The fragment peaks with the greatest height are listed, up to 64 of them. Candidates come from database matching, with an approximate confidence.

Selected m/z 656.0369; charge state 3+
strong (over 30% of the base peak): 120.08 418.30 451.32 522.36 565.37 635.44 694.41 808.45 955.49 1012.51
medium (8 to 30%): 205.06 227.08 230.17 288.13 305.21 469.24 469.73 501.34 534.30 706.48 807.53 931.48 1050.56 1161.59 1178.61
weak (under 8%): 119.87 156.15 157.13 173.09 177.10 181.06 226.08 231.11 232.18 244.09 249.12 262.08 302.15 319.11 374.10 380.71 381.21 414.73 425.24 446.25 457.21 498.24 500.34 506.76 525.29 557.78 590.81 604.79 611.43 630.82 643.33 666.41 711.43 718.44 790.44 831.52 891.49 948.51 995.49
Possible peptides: {"[TMTpro]-LFENM[Oxidation]GFTAIAK[TMTpro]": "99%"}
PTMs: a TMTpro tag on the N-terminus, oxidation on M5 and a TMTpro tag on K12; Chemical formula: C78[13C]14H146N16[15N]4O24S; Mass error: -0.1 ppm; Matched intensity: 71%; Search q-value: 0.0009; Precursor neutral mass: 1965.089 Da; Order not shown by the fragments: none
Fragment matches: y1+ +K[TMTpro] = 451.32 | y2+ +A = 522.36 | y3+ +I = 635.44 | y4+ +A = 706.48 | y5+ +T = 807.53 | b1+ +[TMTpro]-L = 418.30 | b2+ +F = 565.37 | b3+ +E = 694.41 | b4+ +N = 808.45 | b5+ +M[Oxidation] = 955.49 | b6+ +G = 1012.51 | b4-H2O+ = 790.44 | b5-CH4SO+ = 891.49 | b6-CH4SO+ = 948.51 | b6-NH3+ = 995.49 | a3+ = 666.41 | internal TA = 173.09 | internal M[Oxidation]G = 205.06 | internal EN-H2O = 226.08 | internal FT-H2O = 231.11 | internal EN = 244.09 | internal FT = 249.12 | internal NM[Oxidation] = 262.08 | internal NM[Oxidation]G = 319.11 | F immonium = 120.08 | intact tag = 305.21

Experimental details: The digest was prepared with trypsin. Spectra were acquired on Orbitrap Exploris 480. Charge deconvolution was applied to those fragments whose charge was readable.